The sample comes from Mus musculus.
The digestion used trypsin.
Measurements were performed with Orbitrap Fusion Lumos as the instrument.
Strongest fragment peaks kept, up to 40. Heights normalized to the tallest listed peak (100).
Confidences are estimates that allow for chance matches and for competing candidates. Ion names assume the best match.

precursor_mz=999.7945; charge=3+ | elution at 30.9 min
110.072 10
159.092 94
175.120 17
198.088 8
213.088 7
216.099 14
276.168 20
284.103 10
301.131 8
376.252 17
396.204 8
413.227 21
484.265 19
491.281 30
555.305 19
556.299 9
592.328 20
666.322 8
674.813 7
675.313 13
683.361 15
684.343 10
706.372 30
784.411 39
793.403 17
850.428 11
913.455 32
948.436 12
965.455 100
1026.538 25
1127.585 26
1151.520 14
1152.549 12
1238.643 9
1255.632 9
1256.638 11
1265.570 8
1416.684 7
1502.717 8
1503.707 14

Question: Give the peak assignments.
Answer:
175.12 → y1 +R
276.17 → y2 +T
413.23 → y3 +H
484.27 → y4 +A
555.31 → y5 +A
683.36 → y6 +Q
784.41 → y7 +T
913.46 → y8 +E
1026.54 → y9 +L
1127.59 → y10 +T
1255.63 → y11 +Q
1502.72 → y13 +SC(+57.02)
376.25 → b1 +(+304.21)-A
491.28 → b2 +D
592.33 → b3 +T
706.37 → b4 +N
793.40 → b5 +S
850.43 → b6 +G
965.46 → b7 +D
1265.57 → b9 +WN
396.20 → y3-NH3
948.44 → b7-NH3
198.09 → int. TN-H2O
216.10 → int. TN
301.13 → int. WN
110.07 → imm H
159.09 → imm W
1256.64 → y11+i

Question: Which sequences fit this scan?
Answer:
#1 (+304.21)-ADTNSGDWNTESC(+57.02)QTLETQAAHTR	near certain

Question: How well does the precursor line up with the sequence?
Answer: By calculation the m/z is 999.7903, which means an error of +4.2 ppm.